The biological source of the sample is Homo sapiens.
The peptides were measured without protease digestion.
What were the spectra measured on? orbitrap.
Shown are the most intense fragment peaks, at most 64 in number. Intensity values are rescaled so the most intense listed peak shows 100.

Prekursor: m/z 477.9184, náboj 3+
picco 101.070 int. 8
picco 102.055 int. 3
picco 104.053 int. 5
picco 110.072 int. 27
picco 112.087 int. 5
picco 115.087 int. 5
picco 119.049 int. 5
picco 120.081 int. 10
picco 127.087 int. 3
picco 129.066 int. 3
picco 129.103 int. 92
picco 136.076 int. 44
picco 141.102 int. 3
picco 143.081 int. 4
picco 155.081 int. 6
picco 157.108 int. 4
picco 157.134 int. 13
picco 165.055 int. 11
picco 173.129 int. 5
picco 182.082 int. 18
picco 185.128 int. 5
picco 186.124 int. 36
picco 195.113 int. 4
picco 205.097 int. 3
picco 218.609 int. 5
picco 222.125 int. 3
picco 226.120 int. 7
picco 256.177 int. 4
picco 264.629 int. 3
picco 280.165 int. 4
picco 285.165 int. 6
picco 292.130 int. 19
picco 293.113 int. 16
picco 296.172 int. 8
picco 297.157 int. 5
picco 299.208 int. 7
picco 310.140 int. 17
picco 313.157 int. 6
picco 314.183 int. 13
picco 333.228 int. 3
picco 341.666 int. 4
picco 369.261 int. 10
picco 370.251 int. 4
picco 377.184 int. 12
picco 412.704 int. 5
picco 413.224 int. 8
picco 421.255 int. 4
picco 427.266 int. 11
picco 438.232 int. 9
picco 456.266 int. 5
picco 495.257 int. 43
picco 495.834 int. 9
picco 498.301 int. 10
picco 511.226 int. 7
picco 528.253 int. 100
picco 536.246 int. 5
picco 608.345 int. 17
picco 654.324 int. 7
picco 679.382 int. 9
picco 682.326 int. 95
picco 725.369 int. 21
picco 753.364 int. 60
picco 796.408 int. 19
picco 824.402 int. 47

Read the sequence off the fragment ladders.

A neutral mass of 1430.733 Da follows from the precursor at m/z 477.9184 with charge 3+.

y series (read from the C-terminus; start 19.018, water plus a proton):
y1 182.082: +163.064 = Y
y2 310.140: +128.058 = Q
y3 438.232: +128.092 = K
y4 495.257: +57.025 = G
y5 608.345: +113.088 = L/I
y6 679.382: +71.037 = A
From the final y ion to the full peptide (MH+): 752.36 = unidentified residues

b series, N-terminal end first, starting from the mass of a proton (1.007):
b2 285.165: +284.158 = a gap that could be Q + R
b3 413.224: +128.059 = Q
b4 528.253: +115.029 = D
b6 682.326: +154.073 = a gap that could be G + P
b7 753.364: +71.038 = A
b8 824.402: +71.038 = A

The steps fix [284.158]QD[154.073]AALGKQY, where a mass stands for residues that they leave open. Any L could be I.

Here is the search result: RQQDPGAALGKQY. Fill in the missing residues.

The gap of 284.158 is RQ, calculated 284.160.
The gap of 154.073 is PG, calculated 154.074.
The whole peptide comes to 1430.727 Da, against 1430.733 measured.

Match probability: 99%
Ions assigned:
b4	528.253
b6	682.326
b7	753.364
b8	824.402
Imm-Y	136.076
y4	495.257
internal GK	186.124
a7	725.369
a8	796.408
y2-H2O	292.130
y1	182.082
y5	608.345
y2	310.140
y2-NH3	293.113
internal GKQ	314.183
internal AL-CO	157.134
b7++	377.184
internal LGKQ	427.266
y6	679.382
y3	438.232
Imm-Q	101.070
b3	413.224
b4-NH3	511.226
internal LGK	299.208
internal PGA	226.120
internal PG	155.081
b5++	313.157
b2	285.165
Imm-R-NH3	112.087
b8++	412.704
internal PGAA	297.157
internal AA-CO	115.087
internal AL	185.128
b6++	341.666
internal AA	143.081
b4++	264.629
internal GA	129.066
internal PG-CO	127.087